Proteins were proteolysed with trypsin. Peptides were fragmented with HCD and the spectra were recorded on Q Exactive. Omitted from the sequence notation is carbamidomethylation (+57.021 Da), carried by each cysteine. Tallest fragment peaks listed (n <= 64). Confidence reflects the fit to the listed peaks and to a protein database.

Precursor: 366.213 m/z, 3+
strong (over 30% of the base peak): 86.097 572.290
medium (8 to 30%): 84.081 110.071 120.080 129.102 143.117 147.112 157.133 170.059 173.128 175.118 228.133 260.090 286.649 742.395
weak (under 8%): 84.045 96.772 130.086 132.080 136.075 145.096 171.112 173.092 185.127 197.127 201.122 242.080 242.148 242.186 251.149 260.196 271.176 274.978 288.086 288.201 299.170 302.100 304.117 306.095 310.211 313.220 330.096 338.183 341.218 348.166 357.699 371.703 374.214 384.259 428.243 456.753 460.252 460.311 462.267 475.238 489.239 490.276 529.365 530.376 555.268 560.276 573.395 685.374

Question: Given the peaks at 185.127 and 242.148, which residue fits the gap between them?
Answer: The residue mass of glycine (G) is 57.021, which matches the gap of 57.021.

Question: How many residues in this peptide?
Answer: A total of 10 residues.

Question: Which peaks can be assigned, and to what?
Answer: 86.097 Imm-L/I, 572.290 y(4), 157.133 a(2), 286.649 y(4)^2, 742.395 y(6), 143.117 internal GL-28, 228.133 internal GLG, 110.071 Imm-H, 175.118 y(1), 185.127 b(2), 171.112 internal GL, 299.170 internal AGLG, 136.075 Imm-Y, 475.238 y(3), 371.703 y(6)^2, 685.374 y(5), 428.243 y(7)^2, 242.148 b(3), 338.183 y(2), 456.753 y(8)^2, 555.268 y(4)-17, 341.218 internal GLGL

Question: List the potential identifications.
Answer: {"LAGLGLPHYR": "99%"}

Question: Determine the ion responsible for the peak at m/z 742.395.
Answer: That peak, m/z 742.395, is y(6): the last 6 residues (GLPHYR), charge 1+.